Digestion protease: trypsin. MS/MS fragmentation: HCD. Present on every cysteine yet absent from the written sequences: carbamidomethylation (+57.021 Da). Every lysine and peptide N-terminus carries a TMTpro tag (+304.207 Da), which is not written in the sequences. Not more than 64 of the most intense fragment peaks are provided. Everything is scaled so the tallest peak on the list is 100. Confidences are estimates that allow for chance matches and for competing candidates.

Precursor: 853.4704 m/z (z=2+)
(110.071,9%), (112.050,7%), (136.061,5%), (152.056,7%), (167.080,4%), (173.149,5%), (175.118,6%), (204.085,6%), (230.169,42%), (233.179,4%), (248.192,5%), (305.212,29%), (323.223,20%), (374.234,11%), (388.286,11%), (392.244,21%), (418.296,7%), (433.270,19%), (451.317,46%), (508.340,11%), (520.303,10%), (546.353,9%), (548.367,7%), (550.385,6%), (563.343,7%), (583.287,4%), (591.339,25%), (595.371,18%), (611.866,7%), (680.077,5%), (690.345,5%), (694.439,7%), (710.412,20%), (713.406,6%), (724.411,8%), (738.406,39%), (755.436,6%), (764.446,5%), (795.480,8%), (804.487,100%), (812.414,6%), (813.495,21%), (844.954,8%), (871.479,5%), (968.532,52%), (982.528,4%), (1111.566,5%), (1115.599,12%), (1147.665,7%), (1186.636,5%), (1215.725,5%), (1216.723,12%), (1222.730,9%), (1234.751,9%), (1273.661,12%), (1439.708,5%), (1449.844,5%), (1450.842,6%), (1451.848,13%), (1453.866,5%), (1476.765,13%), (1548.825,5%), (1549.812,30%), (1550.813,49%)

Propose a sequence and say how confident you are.
QSAFPFESGK, confident, 99%

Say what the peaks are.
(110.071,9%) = ?, (112.050,7%) = ?, (136.061,5%) = ?, (152.056,7%) = ?, (167.080,4%) = ?, (173.149,5%) = ?, (175.118,6%) = ?, (204.085,6%) = ?, (230.169,42%) = ?, (233.179,4%) = ?, (248.192,5%) = ?, (305.212,29%) = intact tag, (323.223,20%) = ?, (374.234,11%) = ?, (388.286,11%) = ?, (392.244,21%) = ?, (418.296,7%) = ?, (433.270,19%) = b1, (451.317,46%) = y1, (508.340,11%) = y2, (520.303,10%) = b2, (546.353,9%) = ?, (548.367,7%) = ?, (550.385,6%) = ?, (563.343,7%) = a3, (583.287,4%) = ?, (591.339,25%) = b3, (595.371,18%) = y3, (611.866,7%) = ?, (680.077,5%) = ?, (690.345,5%) = ?, (694.439,7%) = ?, (710.412,20%) = a4, (713.406,6%) = ?, (724.411,8%) = y4, (738.406,39%) = b4, (755.436,6%) = ?, (764.446,5%) = ?, (795.480,8%) = ?, (804.487,100%) = ?, (812.414,6%) = ?, (813.495,21%) = ?, (844.954,8%) = precursor-NH3^2, (871.479,5%) = y5, (968.532,52%) = y6, (982.528,4%) = b6, (1111.566,5%) = b7, (1115.599,12%) = y7, (1147.665,7%) = ?, (1186.636,5%) = y8, (1215.725,5%) = ?, (1216.723,12%) = ?, (1222.730,9%) = ?, (1234.751,9%) = ?, (1273.661,12%) = y9, (1439.708,5%) = ?, (1449.844,5%) = ?, (1450.842,6%) = ?, (1451.848,13%) = ?, (1453.866,5%) = ?, (1476.765,13%) = ?, (1548.825,5%) = ?, (1549.812,30%) = ?, (1550.813,49%) = ?

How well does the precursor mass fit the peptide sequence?
The theoretical m/z is 853.4739, which gives an error of -4.1 ppm.

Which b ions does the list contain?
b1, b2, b3, b4, b6 and b7.